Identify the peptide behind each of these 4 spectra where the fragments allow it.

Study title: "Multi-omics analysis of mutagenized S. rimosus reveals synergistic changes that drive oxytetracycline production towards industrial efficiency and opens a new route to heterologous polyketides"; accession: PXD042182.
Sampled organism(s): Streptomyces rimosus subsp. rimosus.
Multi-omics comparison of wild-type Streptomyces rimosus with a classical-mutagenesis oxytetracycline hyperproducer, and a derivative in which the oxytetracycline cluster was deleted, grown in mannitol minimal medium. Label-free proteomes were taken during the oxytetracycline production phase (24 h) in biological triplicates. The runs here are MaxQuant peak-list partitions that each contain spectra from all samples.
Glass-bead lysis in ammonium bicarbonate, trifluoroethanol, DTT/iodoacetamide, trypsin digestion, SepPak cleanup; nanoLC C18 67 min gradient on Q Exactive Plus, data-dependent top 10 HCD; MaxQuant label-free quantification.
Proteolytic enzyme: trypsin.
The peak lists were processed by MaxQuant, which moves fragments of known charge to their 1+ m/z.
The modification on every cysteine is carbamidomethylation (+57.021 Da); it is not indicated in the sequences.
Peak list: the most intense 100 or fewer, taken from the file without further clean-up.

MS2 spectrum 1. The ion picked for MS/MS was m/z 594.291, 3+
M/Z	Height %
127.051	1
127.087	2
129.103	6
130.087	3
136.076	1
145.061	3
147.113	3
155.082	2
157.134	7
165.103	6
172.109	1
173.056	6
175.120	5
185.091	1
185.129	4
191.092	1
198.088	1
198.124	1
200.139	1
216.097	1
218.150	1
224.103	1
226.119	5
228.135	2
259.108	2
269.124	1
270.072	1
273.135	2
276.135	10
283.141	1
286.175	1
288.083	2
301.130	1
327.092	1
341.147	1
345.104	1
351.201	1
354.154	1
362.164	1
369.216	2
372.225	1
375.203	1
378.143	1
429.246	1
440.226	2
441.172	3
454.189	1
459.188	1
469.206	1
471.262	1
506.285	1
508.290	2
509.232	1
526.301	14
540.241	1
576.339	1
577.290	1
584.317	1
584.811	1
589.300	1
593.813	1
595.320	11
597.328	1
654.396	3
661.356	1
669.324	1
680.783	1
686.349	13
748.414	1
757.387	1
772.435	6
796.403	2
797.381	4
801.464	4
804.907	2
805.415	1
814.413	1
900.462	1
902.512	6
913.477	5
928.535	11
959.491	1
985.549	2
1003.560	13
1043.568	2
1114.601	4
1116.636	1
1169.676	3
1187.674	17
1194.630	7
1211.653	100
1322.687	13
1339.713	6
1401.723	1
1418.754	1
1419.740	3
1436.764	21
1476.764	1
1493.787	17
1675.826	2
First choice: DGDGPQPADRPGTITQR
Probability: 99%
PTMs: none | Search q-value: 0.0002
Matched peaks: 1211.653 y11+, 1436.764 y13+, 1493.787 y14+, 1322.687 y12-NH3+, 928.535 y8+, 1194.630 y11-NH3+, 1339.713 y12+, 173.056 b2+, 772.435 y7+, 226.119 int. PQ, 175.120 y1+, 1114.601 y10+, 1419.740 y13-NH3+, 145.061 a2+, 288.083 b3+, 1043.568 y9+, 440.226 int. PADR, 796.403 y15-NH3++, 155.082 int. GP, 127.087 int. GP-CO, 804.907 y15++, 369.216 int. PGTI, 283.141 int. GPQ, 597.328 y11-H2O++, 198.124 int. PQ-CO, 1418.754 y13-H2O+, 270.072 b3-H2O+, 661.356 y12-H2O++, 805.415 y15++ isotope, 345.104 b4+, 1476.764 y14-NH3+, 327.092 b4-H2O+

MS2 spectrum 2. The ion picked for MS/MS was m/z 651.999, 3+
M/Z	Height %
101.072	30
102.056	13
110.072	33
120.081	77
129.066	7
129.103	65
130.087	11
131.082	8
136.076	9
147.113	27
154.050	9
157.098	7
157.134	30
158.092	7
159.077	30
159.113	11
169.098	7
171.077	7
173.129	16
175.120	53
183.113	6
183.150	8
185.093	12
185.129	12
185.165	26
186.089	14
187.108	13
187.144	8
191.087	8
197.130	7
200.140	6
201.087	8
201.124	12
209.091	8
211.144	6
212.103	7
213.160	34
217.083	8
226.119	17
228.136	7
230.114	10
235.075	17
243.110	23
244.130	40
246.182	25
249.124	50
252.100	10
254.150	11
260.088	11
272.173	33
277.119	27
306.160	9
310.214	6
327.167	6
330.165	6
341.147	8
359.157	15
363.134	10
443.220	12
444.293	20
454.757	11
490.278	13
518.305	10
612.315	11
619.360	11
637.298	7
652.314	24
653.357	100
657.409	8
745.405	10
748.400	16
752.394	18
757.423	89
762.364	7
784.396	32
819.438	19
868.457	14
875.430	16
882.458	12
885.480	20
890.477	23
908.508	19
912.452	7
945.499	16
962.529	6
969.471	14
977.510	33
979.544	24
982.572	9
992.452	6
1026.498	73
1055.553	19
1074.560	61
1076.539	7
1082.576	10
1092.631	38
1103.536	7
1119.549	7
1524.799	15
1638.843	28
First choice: TDVNGPDRHPLYAELTR
Probability: 90%
PTMs: none | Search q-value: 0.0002
Matched peaks: 175.120 y1+, 110.072 imm. H, 1638.843 y14+, 752.394 y6+, 945.499 y8-NH3+, 1524.799 y13+, 102.056 imm. E, 1082.576 y9-NH3+, 136.076 imm. Y, 217.083 b2+, 158.092 y1-NH3+, 992.452 b9+, 962.529 y8+

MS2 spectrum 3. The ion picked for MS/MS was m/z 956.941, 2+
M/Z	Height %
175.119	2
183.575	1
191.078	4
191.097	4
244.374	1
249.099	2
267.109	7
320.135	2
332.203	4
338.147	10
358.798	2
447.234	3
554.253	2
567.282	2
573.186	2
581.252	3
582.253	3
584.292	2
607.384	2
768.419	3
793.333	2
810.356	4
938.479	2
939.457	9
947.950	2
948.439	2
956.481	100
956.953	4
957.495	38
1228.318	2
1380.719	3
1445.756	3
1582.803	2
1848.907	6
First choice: EHAMGSTM[Oxidation]NGIALHGNTR
Probability: 65%
Other possibilities: EHAM[Oxidation]GSTMNGIALHGNTR (25%)
Matched peaks under the best match: 338.147 b3+, 267.109 b2+, 810.356 b16-H2O++, 768.419 y7+, 447.234 y4+, 249.099 b2-H2O+, 948.439 p-NH3++, 584.292 y5+, 175.119 y1+, 320.135 b3-H2O+

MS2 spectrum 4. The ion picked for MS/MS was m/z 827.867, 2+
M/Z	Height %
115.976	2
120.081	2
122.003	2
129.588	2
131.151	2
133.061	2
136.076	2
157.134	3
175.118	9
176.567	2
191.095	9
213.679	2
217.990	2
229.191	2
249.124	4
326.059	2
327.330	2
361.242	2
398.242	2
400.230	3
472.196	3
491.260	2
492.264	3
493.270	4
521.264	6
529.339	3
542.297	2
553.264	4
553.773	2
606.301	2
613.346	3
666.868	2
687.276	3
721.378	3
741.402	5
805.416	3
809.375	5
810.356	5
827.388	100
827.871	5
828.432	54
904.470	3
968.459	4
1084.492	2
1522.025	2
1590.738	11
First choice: EFSGEHYQAGVM[Oxidation]QR
Probability: 90%
PTMs: oxidation on M12 | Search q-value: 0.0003
Matched peaks: 175.118 y1+, 521.264 y9-CH4SO++, 741.402 y7-CH4SO+, 968.459 y8+, 249.124 a2+, 553.264 y9++, 687.276 b6+, 606.301 y5+, 136.076 imm. Y, 120.081 imm. F